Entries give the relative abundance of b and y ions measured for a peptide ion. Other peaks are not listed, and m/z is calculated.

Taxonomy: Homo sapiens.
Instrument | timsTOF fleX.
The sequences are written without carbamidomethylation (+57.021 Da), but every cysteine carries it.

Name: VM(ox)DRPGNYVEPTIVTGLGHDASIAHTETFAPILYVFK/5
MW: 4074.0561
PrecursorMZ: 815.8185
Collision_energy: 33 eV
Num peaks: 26
393.682 6 b7++
475.213 84 b8++
524.748 42 b9++
589.269 100 b10++
637.795 47 b11++
669.397 29 y5
672.313 42 b6
786.356 40 b7
818.940 51 y14++
844.919 65 b15++
873.430 42 b16++
875.482 24 y15++
879.534 37 y7
949.420 61 b8
950.571 23 y8
958.483 77 b18++
1012.030 17 y18++
1048.488 7 b9
1080.560 39 y19++
1097.639 16 y9
1109.071 40 y20++
1163.560 14 b22++
1177.531 25 b10
1244.647 59 y23++
1327.730 35 y11
1428.777 19 y12

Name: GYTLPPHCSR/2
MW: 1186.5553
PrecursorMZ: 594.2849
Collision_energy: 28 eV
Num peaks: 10
221.092 27 b2
322.140 34 b3
422.182 13 y3
435.224 26 b4
559.241 6 y4
656.293 14 y5
753.346 100 y6
866.430 41 y7
926.419 21 b8
967.478 29 y8

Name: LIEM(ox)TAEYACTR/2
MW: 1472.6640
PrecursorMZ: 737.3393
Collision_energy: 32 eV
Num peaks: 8
507.234 38 y4
670.298 38 y5
799.340 100 y6
804.381 48 b7
870.377 60 y7
971.425 14 y8
1118.460 16 y9
1247.503 58 y10

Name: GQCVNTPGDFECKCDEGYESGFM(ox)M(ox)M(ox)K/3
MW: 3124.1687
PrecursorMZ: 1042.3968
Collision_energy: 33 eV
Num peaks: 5
660.277 69 b6
814.351 43 b8
1076.447 39 b10
1184.930 90 y19++
1233.457 100 y20++

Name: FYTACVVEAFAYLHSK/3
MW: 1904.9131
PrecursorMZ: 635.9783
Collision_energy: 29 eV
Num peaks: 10
712.356 57 y12++
718.388 72 y6
742.323 73 b6
798.398 100 y14++
865.457 31 y7
880.411 89 b15++
936.494 65 y8
1065.536 68 y9
1164.605 24 y10
1263.673 12 y11

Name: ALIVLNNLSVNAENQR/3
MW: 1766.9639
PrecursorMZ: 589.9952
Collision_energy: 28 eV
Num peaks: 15
303.178 75 y2
397.281 100 b4
417.220 85 y3
510.365 88 b5
515.767 100 y9++
546.263 97 y4
617.300 94 y5
686.352 15 y12++
731.343 63 y6
738.451 94 b7
792.429 86 y14++
830.411 20 y7
917.444 60 y8
1030.528 54 y9
1371.698 14 y12

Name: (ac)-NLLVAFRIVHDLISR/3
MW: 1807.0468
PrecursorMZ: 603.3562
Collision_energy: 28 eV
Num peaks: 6
603.346 43 y5
700.403 36 b6
740.405 58 y6
769.962 63 y13++
839.473 100 y7
1320.742 8 b11

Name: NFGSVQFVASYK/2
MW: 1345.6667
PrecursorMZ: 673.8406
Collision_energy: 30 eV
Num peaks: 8
262.119 14 b2
406.172 100 b4
505.241 51 b5
714.382 65 y6
842.441 56 y7
941.509 60 y8
1028.541 51 y9
1085.563 44 y10

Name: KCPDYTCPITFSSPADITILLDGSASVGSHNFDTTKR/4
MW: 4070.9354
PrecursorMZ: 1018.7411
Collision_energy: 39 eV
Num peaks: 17
505.309 50 y4
618.773 51 b10++
735.823 56 b12++
765.324 27 b6
896.435 47 y17++
925.354 61 b7
952.977 54 y18++
1060.043 68 y20++
1084.506 29 b19++
1135.491 19 b9
1174.098 56 y22++
1197.590 50 b21++
1236.539 100 b10
1258.143 83 y24++
1345.175 55 y26++
1419.698 24 y13
1469.233 42 y28++